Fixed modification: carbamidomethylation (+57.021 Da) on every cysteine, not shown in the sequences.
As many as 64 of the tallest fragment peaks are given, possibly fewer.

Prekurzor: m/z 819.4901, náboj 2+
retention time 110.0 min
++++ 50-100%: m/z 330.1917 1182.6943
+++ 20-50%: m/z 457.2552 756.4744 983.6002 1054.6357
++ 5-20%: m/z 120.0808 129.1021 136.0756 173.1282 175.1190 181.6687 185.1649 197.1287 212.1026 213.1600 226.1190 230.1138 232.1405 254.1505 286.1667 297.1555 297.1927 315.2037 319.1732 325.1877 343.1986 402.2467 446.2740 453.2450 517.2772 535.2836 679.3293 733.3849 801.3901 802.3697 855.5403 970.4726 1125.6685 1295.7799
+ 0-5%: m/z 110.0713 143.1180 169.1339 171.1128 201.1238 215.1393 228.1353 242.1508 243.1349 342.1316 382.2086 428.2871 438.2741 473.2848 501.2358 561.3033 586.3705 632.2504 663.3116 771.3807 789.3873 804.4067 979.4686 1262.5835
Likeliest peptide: AGTIIGAAQVGLLAAVGR (almost certain, 99%)
Formula: C72H128N22O21 | Calculated mass: 1636.9624 Da | Precursor mass error: +2.0 ppm | Bonds covered: 13 of 17 | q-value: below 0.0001 | Order not shown by the fragments: A1-T3, G11-L12, A15-V16
Fragment assignments:
175.1190: y1
232.1405: y2
402.2467: y4
473.2848: y5
586.3705: y6
756.4744: y8
855.5403: y9
983.6002: y10
1054.6357: y11
1125.6685: y12
1182.6943: y13
1295.7799: y14
230.1138: b3
343.1986: b4
212.1026: b3-18
325.1877: b4-18
438.2741: b5-18
315.2037: a4
228.1353: int AVG
242.1508: int IGA

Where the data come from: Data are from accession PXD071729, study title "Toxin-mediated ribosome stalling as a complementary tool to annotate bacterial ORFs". The sample derives from Mycobacterium tuberculosis H37Rv. Digestion was done with trypsin. Measurements were performed with Orbitrap Eclipse as the instrument.